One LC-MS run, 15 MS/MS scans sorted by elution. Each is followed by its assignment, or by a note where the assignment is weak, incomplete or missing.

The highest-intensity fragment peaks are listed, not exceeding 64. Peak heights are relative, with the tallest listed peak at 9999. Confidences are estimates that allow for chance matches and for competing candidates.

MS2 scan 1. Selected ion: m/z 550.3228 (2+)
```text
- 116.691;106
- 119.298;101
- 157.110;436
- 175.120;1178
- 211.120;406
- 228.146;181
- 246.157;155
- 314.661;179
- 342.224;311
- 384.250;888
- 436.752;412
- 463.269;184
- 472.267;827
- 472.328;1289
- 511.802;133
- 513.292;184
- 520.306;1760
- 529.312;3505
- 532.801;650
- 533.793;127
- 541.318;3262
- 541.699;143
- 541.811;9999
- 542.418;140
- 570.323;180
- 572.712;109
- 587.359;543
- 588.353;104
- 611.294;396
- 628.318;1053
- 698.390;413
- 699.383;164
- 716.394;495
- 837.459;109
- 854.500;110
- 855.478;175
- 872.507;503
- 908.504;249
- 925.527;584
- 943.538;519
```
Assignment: ARREDILAR - firm, 99%
Fragment ions:
  175.120 y1
  246.157 y2
  472.328 y4
  587.359 y5
  716.394 y6
  872.507 y7
  436.752 y7++
  228.146 b2
  384.250 b3
  513.292 b4
  628.318 b5
  314.661 b5++
  854.500 b7
  925.527 b8
  463.269 b8++
  157.110 y1-H2O
  570.323 y5-NH3
  698.390 y6-H2O
  699.383 y6-NH3
  855.478 y7-NH3
  211.120 b2-NH3
  611.294 b5-NH3
  837.459 b7-NH3
  908.504 b8-NH3
  541.318 precursor-H2O++
  541.811 precursor-NH3++

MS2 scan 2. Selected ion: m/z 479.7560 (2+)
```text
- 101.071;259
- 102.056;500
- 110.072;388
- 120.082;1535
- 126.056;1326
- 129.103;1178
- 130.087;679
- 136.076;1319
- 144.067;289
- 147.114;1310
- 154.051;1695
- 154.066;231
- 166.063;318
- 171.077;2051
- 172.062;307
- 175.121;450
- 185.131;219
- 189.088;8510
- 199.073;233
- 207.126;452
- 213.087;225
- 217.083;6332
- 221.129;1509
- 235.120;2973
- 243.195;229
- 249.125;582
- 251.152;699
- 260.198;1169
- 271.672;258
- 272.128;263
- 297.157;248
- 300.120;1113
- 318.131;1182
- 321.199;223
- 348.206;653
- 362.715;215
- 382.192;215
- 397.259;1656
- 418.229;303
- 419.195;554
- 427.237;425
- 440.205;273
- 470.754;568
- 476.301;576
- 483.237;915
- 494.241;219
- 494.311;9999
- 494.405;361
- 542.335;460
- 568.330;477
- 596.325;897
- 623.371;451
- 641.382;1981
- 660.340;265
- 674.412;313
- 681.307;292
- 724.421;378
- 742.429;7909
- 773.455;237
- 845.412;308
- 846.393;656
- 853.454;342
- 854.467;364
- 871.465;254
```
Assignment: SETFPHLK - firm, 99%
Fragment ions:
  147.114 y1
  260.198 y2
  397.259 y3
  494.311 y4
  641.382 y5
  742.429 y6
  871.465 y7
  217.083 b2
  318.131 b3
  129.103 y1-H2O
  130.087 y1-NH3
  476.301 y4-H2O
  724.421 y6-H2O
  362.715 y6-H2O++
  853.454 y7-H2O
  427.237 y7-H2O++
  199.073 b2-H2O
  300.120 b3-H2O
  681.307 b6-H2O
  189.088 a2
  470.754 precursor-H2O++
  207.126 int. PH-CO
  221.129 int. TF-CO
  235.120 int. PH
  249.125 int. TF
  251.152 int. HL
  348.206 int. PHL
  382.192 int. FPH
  483.237 int. TFPH
  102.056 imm. E
  110.072 imm. H
  120.082 imm. F

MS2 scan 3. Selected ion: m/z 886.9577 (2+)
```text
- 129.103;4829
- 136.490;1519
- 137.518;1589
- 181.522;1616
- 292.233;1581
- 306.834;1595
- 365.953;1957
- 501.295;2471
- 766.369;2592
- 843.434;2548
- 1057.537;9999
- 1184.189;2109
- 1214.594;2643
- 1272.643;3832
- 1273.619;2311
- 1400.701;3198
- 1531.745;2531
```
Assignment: KLMGATNPANAEEGTIR - good, 90%
Fragment ions:
  1057.537 y10
  1272.643 y12
  1400.701 y14
  1531.745 y15
  766.369 y15++
  501.295 b5

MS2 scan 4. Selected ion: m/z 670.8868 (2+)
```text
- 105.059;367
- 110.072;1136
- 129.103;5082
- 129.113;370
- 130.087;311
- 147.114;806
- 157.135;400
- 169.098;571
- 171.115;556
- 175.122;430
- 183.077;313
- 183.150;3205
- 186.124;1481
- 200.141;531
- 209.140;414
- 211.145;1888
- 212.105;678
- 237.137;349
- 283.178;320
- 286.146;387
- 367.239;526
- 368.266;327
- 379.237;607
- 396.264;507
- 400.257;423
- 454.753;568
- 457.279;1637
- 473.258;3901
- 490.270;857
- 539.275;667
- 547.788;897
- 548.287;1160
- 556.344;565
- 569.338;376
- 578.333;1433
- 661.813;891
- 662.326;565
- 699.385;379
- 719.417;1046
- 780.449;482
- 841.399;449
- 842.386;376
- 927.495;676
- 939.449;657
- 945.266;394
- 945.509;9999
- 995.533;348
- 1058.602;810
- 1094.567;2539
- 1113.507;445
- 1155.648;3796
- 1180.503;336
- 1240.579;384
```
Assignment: GKPLPEYVGPGVK - firm, 99%
Fragment ions:
  147.114 y1
  400.257 y4
  457.279 y5
  556.344 y6
  719.417 y7
  945.509 y9
  473.258 y9++
  1058.602 y10
  1155.648 y11
  578.333 y11++
  186.124 b2
  283.178 b3
  396.264 b4
  129.103 y1-H2O
  130.087 y1-NH3
  927.495 y9-H2O
  169.098 b2-NH3
  379.237 b4-NH3
  368.266 a4
  183.150 int. PL-CO
  211.145 int. PL
  212.105 int. GPG

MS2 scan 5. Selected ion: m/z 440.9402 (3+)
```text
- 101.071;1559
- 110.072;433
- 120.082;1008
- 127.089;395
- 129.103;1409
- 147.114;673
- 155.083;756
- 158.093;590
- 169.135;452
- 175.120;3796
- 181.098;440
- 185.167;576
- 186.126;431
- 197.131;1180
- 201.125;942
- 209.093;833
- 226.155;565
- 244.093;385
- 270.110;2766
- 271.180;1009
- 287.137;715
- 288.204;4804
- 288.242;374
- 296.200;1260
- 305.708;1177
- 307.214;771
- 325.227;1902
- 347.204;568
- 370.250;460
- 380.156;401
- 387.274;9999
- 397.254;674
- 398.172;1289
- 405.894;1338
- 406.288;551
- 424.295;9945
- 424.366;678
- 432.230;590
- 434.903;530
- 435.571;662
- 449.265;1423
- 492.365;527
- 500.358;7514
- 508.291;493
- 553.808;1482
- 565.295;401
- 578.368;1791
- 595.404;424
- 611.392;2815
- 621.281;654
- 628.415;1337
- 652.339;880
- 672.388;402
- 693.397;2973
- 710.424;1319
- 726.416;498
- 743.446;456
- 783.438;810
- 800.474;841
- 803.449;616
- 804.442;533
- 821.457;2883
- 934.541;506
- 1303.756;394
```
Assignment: KPVVPGDQLVLR - firm, 99%
Fragment ions:
  175.120 y1
  288.204 y2
  387.274 y3
  500.358 y4
  628.415 y5
  743.446 y6
  800.474 y7
  449.265 y8++
  226.155 b2
  325.227 b3
  424.295 b4
  578.368 b6
  693.397 b7
  347.204 b7++
  821.457 b8
  934.541 b9
  158.093 y1-NH3
  271.180 y2-NH3
  370.250 y3-NH3
  611.392 y5-NH3
  726.416 y6-NH3
  783.438 y7-NH3
  307.214 b3-H2O
  406.288 b4-H2O
  803.449 b8-H2O
  127.089 int. PG-CO
  155.083 int. PG
  169.135 int. PV-CO
  197.131 int. PV
  244.093 int. DQ
  270.110 int. PGD
  296.200 int. PVV
  398.172 int. PGDQ
  101.071 imm. Q

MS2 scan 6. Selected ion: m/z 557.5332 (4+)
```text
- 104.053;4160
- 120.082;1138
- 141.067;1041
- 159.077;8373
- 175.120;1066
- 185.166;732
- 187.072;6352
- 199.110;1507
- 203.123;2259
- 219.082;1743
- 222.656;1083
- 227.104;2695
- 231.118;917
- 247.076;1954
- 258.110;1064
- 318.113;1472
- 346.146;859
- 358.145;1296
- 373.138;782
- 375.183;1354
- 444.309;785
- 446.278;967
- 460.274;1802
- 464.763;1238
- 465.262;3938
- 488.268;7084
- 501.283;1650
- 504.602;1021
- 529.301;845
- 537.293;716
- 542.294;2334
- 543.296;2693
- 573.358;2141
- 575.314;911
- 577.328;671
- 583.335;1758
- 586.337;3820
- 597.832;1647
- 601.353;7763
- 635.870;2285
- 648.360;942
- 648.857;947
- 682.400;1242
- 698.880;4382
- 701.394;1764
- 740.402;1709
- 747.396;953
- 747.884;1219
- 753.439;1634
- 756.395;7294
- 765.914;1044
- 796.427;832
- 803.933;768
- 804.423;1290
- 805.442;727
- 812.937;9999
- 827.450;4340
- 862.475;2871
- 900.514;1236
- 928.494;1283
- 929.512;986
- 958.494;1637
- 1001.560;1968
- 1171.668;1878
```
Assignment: DAADMVLDTTHFTIHDLRR - firm, 99%
Fragment ions:
  175.120 y1
  444.309 y3
  222.656 y3++
  529.301 y8++
  597.832 y9++
  648.360 y10++
  698.880 y11++
  756.395 y12++
  504.602 y12+++
  812.937 y13++
  542.294 y13+++
  862.475 y14++
  575.314 y14+++
  187.072 b2
  258.110 b3
  373.138 b4
  747.396 y12-H2O++
  747.884 y12-NH3++
  803.933 y13-H2O++
  804.423 y13-NH3++
  159.077 a2
  203.123 int. MV-CO
  219.082 int. DM-CO
  231.118 int. MV
  247.076 int. DM
  318.113 int. ADM
  346.146 int. DMV
  104.053 imm. M
  120.082 imm. F
  648.857 y10++ 13C
Further peaks fit a co-eluting peptide: RSMILPEMVGLTFAVHNGKK [z=4] - b3 375.183, y4 446.278, b4 488.268, y5 583.335, b5 601.353, y6 682.400, y7 753.439, b7 827.450, y8 900.514, b8 958.494, y9 1001.560, y11 1171.668

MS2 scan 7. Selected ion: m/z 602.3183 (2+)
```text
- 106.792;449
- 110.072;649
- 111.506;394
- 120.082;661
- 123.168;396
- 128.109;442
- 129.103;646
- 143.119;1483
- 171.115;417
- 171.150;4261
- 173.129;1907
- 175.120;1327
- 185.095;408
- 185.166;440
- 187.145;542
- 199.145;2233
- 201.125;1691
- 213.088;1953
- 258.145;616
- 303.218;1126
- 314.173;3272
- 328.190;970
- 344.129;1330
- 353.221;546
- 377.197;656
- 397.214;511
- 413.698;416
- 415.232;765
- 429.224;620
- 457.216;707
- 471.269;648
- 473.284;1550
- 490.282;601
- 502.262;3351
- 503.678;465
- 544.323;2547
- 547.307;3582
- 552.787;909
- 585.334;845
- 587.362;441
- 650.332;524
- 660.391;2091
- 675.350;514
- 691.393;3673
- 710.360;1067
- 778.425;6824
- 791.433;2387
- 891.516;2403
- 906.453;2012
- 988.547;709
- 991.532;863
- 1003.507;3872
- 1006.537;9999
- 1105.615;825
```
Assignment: VTPDMLGIMAR - firm, 99%
Fragment ions:
  175.120 y1
  377.197 y3
  490.282 y4
  547.307 y5
  660.391 y6
  791.433 y7
  906.453 y8
  1003.507 y9
  502.262 y9++
  552.787 y10++
  201.125 b2
  173.129 a2
  344.129 int. PDM
  457.216 int. PDML
Further peaks fit a co-eluting peptide: VVDLSFAGGLAR [z=2] - b2 199.145, b3 314.173, y5 473.284, y6 544.323, y7 691.393, y8 778.425, y9 891.516, y10 1006.537, y11 1105.615

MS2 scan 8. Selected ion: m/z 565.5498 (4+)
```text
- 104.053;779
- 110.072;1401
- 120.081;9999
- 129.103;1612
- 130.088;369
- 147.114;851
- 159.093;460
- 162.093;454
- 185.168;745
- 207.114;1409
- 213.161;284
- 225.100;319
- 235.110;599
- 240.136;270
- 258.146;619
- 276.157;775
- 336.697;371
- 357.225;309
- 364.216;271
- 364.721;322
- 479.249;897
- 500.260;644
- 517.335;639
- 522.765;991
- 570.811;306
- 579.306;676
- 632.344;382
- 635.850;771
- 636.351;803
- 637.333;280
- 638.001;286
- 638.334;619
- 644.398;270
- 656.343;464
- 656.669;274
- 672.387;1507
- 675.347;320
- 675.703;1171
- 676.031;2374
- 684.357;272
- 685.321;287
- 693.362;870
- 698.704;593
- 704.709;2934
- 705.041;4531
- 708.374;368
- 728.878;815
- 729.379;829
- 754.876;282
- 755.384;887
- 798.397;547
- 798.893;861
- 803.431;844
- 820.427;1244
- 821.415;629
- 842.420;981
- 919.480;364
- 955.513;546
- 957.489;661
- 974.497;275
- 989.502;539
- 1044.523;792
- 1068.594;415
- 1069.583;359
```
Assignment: FSIRPAMADLLSHGMDLKEK - firm, 99%
Fragment ions:
  147.114 y1
  276.157 y2
  517.335 y4
  820.427 y7
  957.489 y8
  479.249 y8++
  1044.523 y9
  522.765 y9++
  579.306 y10++
  635.850 y11++
  693.362 y12++
  728.878 y13++
  638.001 y17+++
  675.703 y18+++
  704.709 y19+++
  235.110 b2
  672.387 b6
  336.697 b6++
  803.431 b7
  989.502 b9
  129.103 y1-H2O
  130.088 y1-NH3
  258.146 y2-H2O
  684.357 y12-H2O++
  821.415 y15-NH3++
  207.114 a2
  225.100 int. SH
  357.225 int. SIR
  104.053 imm. M
  110.072 imm. H
  120.081 imm. F
  636.351 y11++ 13C
  638.334 y17+++ 13C
  676.031 y18+++ 13C
  705.041 y19+++ 13C
  729.379 y13++ 13C

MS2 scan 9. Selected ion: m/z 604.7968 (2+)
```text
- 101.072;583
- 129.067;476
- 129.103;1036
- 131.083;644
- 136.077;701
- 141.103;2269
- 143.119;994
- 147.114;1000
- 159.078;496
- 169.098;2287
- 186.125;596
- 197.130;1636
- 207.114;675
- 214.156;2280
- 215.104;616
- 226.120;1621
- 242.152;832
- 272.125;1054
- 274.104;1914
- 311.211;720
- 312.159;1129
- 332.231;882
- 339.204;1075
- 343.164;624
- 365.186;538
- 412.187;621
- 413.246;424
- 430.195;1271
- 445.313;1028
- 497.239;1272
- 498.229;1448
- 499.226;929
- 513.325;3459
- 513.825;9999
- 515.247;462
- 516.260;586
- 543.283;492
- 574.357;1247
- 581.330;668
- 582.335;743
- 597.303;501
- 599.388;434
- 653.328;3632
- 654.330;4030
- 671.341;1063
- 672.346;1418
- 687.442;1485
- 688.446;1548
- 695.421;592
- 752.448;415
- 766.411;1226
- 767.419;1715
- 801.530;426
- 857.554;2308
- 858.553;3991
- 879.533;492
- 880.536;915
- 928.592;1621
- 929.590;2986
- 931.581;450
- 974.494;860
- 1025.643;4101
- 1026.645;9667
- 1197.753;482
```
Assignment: YADLDDLLDR - tentative, 60%
Fragment ions:
  974.494 y8
  207.114 a2
  136.077 imm. Y
Further peaks fit a co-eluting peptide: QLSADVGIPAGLIELGKK [z=3] - y1 147.114, b2 242.152, y3 332.231, y4 445.313, b5 515.247, y5 574.357, y6 687.442

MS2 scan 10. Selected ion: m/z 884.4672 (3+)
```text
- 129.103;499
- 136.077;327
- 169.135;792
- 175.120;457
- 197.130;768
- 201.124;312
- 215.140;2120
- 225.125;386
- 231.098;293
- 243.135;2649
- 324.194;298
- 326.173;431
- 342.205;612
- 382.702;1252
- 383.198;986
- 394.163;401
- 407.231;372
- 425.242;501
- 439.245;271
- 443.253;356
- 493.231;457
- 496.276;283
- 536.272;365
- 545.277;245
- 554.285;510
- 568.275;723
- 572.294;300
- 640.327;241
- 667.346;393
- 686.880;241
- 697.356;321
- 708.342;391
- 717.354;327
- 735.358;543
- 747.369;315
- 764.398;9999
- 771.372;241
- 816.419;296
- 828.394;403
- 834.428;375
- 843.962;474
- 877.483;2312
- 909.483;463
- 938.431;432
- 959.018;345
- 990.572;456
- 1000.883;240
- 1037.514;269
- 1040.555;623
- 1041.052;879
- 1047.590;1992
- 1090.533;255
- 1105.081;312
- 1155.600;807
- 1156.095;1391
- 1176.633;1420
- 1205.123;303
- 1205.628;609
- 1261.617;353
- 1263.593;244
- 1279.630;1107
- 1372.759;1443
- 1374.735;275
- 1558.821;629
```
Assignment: ELVTEYVMKGEPVEGIIPVTYER - firm, 99%
Fragment ions:
  175.120 y1
  568.275 y4
  667.346 y5
  764.398 y6
  382.702 y6++
  877.483 y7
  439.245 y7++
  990.572 y8
  1047.590 y9
  1176.633 y10
  1372.759 y12
  686.880 y12++
  1558.821 y14
  843.962 y15++
  909.483 y16++
  959.018 y17++
  1040.555 y18++
  1105.081 y19++
  1155.600 y20++
  1205.123 y21++
  243.135 b2
  342.205 b3
  443.253 b4
  572.294 b5
  735.358 b6
  834.428 b7
  1279.630 b11
  747.369 y6-NH3
  225.125 b2-H2O
  324.194 b3-H2O
  425.242 b4-H2O
  554.285 b5-H2O
  717.354 b6-H2O
  816.419 b7-H2O
  1261.617 b11-H2O
  215.140 a2
  169.135 int. PV-CO
  197.130 int. PV
  201.124 int. VT
  231.098 int. TE
  326.173 int. EPV
  394.163 int. TEY
  493.231 int. VTEY
  496.276 int. PVEGI
  136.077 imm. Y
  1041.052 y18++ 13C
  1156.095 y20++ 13C
  1205.628 y21++ 13C

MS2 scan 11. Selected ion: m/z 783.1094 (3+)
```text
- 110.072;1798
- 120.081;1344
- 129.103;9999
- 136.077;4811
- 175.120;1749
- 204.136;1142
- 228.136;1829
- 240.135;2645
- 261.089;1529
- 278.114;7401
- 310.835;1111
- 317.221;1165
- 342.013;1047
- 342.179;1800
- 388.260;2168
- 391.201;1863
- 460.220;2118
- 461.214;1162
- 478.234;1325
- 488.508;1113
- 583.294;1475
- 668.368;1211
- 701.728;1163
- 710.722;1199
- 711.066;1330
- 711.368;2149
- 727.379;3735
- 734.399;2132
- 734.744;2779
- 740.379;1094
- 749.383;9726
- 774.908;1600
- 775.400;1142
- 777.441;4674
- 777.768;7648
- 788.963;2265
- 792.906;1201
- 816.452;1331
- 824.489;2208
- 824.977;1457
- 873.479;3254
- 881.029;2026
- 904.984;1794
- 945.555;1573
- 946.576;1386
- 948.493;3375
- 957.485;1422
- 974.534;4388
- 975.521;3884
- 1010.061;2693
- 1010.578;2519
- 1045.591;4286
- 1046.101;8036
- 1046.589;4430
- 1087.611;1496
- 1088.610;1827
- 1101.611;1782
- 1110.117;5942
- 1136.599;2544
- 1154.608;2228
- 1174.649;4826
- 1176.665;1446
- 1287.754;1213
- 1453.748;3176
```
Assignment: KEAEELALALLERVGIHEQAK - good, 90%
Fragment ions:
  788.963 y14++
  824.489 y15++
  881.029 y16++
  945.555 y17++
  1010.061 y18++
  1045.591 y19++
  1110.117 y20++
  129.103 y1-H2O
  1101.611 y20-NH3++
  240.135 b2-H2O
  777.441 precursor-NH3+++
  110.072 imm. H
  1046.101 y19++ 13C
Further peaks fit a co-eluting peptide: YNLSLTGDDVVALGK [z=2] - y2 204.136, b2 278.114, y3 317.221, y4 388.260, b3 391.201, b4 478.234, y8 816.452, y9 873.479, y11 1087.611

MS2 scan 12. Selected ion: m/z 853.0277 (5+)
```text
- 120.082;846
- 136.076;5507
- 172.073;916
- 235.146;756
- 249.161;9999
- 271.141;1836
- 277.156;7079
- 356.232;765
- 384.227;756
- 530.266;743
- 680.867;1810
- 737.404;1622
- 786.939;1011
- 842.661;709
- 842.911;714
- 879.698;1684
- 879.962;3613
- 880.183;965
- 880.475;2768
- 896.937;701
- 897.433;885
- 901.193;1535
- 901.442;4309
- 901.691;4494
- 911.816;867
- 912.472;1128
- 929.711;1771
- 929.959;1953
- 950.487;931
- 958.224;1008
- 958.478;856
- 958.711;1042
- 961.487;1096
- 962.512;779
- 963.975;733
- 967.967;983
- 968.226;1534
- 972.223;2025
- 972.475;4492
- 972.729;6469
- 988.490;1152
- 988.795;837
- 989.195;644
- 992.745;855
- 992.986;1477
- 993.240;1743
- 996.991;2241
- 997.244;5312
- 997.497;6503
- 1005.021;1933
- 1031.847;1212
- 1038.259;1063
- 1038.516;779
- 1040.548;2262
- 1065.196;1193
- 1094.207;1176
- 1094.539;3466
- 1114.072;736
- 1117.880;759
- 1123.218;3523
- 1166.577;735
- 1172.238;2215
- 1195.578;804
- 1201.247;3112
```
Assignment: LYVGNLSFSSTEDDVRNHFASYGEVLSVNLITDRETGR - good, 90%
Fragment ions:
  680.867 y12++
  737.404 y13++
  786.939 y14++
  879.962 y16++
  961.487 y17++
  1005.021 y18++
  1040.548 y19++
  1114.072 y20++
  911.816 y24+++
  988.490 y26+++
  1065.196 y28+++
  1094.207 y29+++
  1123.218 y30+++
  1172.238 y31+++
  1201.247 y32+++
  277.156 b2
  530.266 b5-NH3
  249.161 a2
  271.141 int. VGN
  384.227 int. VGNL
  120.082 imm. F
  136.076 imm. Y
  1094.539 y29+++ 13C

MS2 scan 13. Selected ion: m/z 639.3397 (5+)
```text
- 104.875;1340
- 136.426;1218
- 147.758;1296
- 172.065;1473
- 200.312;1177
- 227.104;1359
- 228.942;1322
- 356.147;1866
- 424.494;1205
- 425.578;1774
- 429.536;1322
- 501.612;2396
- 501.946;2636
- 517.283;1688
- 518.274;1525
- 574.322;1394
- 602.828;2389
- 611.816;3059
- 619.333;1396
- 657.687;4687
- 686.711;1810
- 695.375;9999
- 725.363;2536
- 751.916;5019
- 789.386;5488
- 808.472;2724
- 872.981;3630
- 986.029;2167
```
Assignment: TSDFLHHLLASPEELLDAGLKESLRSEGK - good, 90%
Fragment ions:
  517.283 y9++
  425.578 y12+++
  695.375 y13++
  751.916 y14++
  501.612 y14+++
  872.981 y16++
  986.029 y18++
  657.687 y18+++
  611.816 b11++
  789.386 b14++
  227.104 int. PE
  356.147 int. PEE
  501.946 y14+++ 13C

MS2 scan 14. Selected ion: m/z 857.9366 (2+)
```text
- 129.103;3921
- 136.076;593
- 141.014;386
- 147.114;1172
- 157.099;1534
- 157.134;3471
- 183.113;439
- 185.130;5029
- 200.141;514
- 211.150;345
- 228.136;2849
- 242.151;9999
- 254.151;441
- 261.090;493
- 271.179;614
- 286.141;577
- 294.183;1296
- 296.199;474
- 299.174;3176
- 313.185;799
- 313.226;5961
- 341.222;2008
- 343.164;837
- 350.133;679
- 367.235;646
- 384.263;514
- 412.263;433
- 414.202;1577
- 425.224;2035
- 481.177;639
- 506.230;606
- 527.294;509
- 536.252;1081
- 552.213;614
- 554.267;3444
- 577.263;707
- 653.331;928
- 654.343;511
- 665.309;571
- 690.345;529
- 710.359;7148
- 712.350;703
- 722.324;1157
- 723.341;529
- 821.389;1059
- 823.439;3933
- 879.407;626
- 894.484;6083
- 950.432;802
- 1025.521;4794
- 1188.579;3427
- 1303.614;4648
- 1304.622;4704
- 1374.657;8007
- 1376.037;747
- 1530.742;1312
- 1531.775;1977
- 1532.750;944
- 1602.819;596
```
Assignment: IAGVADYMALGVEMFK - firm, 99%
Fragment ions:
  147.114 y1
  294.183 y2
  425.224 y3
  554.267 y4
  653.331 y5
  710.359 y6
  823.439 y7
  894.484 y8
  1025.521 y9
  1188.579 y10
  1303.614 y11
  1374.657 y12
  1530.742 y14
  185.130 b2
  242.151 b3
  341.222 b4
  412.263 b5
  690.345 b7
  821.389 b8
  129.103 y1-H2O
  536.252 y4-H2O
  157.134 a2
  313.226 a4
  384.263 a5
  157.099 int. GV
  228.136 int. AGV
  261.090 int. EM
  286.141 int. VAD
  299.174 int. AGVA
  343.164 int. GVAD
  481.177 int. ADYM
  136.076 imm. Y
  1304.622 y11 13C

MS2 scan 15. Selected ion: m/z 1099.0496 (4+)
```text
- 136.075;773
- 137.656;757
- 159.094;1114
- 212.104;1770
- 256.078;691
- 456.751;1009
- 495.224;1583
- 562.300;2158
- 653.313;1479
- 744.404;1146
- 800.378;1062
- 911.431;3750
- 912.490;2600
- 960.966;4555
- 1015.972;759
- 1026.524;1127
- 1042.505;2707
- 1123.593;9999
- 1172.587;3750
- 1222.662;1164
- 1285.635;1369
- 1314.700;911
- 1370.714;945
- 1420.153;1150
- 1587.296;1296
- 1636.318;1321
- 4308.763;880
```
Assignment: PFEPDRWTHIAVDDAAVYLFPQGPDWFVPNPAGQAAIER - tentative, 60%
Fragment ions:
  744.404 y7
  912.490 y9
  456.751 y9++
  1123.593 y11
  562.300 y11++
  1222.662 y12
  911.431 b16++
  960.966 b17++
  1042.505 b18++
  1172.587 b20++
  212.104 int. PN
  495.224 int. PQGPD
  136.075 imm. Y
  159.094 imm. W

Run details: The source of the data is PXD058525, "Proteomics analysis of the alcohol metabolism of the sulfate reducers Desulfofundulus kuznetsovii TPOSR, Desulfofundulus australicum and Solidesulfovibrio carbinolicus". Sample conditions: material: cells; genotype: wild type; treatment: electron donor: ethanol; dose: 20 mM; medium: sulfate basal medium with cobalt and vitamin B12; time: mid-exponential phase. Proteins were cut into peptides with trypsin. For these measurements the instrument was Orbitrap Exploris 480 and fragmentation was done by HCD.